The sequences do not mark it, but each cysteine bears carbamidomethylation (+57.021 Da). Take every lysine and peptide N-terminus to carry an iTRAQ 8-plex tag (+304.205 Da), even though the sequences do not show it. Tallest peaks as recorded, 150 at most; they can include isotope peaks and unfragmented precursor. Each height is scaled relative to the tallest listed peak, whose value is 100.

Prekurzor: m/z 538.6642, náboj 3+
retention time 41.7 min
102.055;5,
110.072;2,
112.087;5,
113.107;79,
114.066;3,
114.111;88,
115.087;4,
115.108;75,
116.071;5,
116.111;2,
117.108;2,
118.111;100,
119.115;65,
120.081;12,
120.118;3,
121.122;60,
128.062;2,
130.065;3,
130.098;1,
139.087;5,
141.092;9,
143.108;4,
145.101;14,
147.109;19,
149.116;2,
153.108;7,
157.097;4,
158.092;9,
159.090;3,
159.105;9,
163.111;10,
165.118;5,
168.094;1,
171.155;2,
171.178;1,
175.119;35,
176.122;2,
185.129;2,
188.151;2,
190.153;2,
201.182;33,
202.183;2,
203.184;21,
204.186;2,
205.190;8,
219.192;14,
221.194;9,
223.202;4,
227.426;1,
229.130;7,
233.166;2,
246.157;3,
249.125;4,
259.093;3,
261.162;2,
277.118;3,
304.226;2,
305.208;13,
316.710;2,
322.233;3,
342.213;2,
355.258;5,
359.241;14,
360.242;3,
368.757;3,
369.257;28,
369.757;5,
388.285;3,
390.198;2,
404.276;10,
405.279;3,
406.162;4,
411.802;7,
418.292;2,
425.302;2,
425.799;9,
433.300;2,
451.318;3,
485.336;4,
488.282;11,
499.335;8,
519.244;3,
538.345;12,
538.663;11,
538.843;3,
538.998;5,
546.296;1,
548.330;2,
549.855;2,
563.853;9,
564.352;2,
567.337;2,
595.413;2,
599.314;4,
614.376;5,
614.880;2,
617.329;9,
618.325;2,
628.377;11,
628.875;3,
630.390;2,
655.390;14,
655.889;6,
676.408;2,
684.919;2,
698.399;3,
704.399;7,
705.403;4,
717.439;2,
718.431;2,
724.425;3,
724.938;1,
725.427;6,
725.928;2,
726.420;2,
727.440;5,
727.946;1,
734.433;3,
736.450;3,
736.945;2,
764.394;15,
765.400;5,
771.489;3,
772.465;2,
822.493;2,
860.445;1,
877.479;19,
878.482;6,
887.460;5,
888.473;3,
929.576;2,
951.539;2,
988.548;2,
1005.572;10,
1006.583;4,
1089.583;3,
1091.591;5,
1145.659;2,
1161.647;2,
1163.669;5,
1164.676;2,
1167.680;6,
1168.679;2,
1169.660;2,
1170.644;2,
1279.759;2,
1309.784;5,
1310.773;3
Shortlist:
- KLFEELAR (prob. 0.99)
Mods: only the fixed ones | Molecular formula: C60[13C]14H124N18[15N]2O19 | Mass error: -3.4 ppm | Cleavages seen: 7 of 7 | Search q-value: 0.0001 | Taxon: Capra hircus
Identified fragments:
ion	m/z
reporter	118.111
reporter	114.111
reporter	113.107
reporter	115.108
reporter	119.115
reporter	121.122
y1	175.119
b1²⁺	369.257
y7	877.479
y6	764.394
y3	359.241
p³⁺	538.663
y4	488.282
b5²⁺	628.377
b4²⁺	563.853
y1-NH3	158.092
b2²⁺	425.799
y5	617.329
b3²⁺	499.335
y2-NH3	229.130
y7 M+1	878.482
imm. R-NH3	112.087
imm. E	102.055
b1²⁺ M+1	369.757
p³⁺ M+1	538.998
y6 M+1	765.400
int(FEE)	406.162
y5-H2O	599.314
int(LFEE)	519.244
reporter	120.118
y2	246.157
b5²⁺ M+1	628.875
y3 M+1	360.242
y3-NH3	342.213
b6²⁺	684.919
b4²⁺ M+1	564.352
reporter	117.108
reporter	116.111
int(LFE)	390.198
b6-NH3²⁺	676.408
y1 M+1	176.122
y7-NH3	860.445

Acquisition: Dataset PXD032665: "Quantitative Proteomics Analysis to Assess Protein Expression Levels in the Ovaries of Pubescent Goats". Sample source (organism): Capra hircus. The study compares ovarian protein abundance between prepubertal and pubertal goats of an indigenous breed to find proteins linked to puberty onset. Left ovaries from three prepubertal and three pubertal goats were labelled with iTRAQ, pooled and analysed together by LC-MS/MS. Recorded for this sample: strain: Anhui white goat; material: ovary; itraq mix: prepubertal and pubertal ovaries. Digestion protease: trypsin. The mass spectrometer was Q Exactive HF.